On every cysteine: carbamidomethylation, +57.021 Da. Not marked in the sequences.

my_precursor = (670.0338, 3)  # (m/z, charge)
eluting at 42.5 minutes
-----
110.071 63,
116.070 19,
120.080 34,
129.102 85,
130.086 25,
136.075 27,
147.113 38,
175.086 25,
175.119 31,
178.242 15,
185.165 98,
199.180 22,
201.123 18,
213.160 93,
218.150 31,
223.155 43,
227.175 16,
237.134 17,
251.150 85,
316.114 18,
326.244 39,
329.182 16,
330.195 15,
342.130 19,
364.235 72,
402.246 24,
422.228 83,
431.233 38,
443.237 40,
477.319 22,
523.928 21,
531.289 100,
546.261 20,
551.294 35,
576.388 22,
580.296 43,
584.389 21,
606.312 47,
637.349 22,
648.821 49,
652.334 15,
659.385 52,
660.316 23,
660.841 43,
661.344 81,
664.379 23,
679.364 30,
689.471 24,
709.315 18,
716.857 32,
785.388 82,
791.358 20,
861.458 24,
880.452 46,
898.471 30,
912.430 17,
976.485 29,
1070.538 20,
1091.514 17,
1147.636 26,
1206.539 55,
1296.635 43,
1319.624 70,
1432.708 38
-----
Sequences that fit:
* VILLHLIDDDW[Oxidation]KENLR (probable)
Modified residues: oxidation on W11; Theoretical neutral mass: 2007.0789 Da; Matched intensity: 58%; Cleavages seen: 13 of 15; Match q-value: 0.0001; Organism: Prevotella intermedia
Matched peaks: {"110.071": "immonium H", "175.119": "y1", "185.165": "a2", "199.180": "int IL-CO", "213.160": "b2", "223.155": "int LH-CO", "227.175": "int IL", "251.150": "int LH", "326.244": "b3", "330.195": "y5^2", "364.235": "int LLH", "402.246": "y3", "422.228": "y6-H2O^2", "431.233": "y6^2", "477.319": "int ILLH", "531.289": "y4", "546.261": "y8^2", "576.388": "b5", "659.385": "y5", "660.316": "y10^2", "689.471": "b6", "716.857": "y11^2", "785.388": "y12^2", "861.458": "y6", "898.471": "y14^2", "976.485": "y7", "1091.514": "y8", "1147.636": "b10", "1206.539": "y9", "1319.624": "y10", "1432.708": "y11"}

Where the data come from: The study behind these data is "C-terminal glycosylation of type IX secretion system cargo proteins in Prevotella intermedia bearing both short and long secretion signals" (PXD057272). Material from Prevotella intermedia ATCC 25611 = DSM 20706 was analysed. Experimental condition: strain: ATCC 25611; medium: brain-heart infusion and tryptic soy broth with hemin, vitamin K and cysteine; time: 24 h growth. enzyme=trypsin. Instrument used: Orbitrap Fusion Lumos.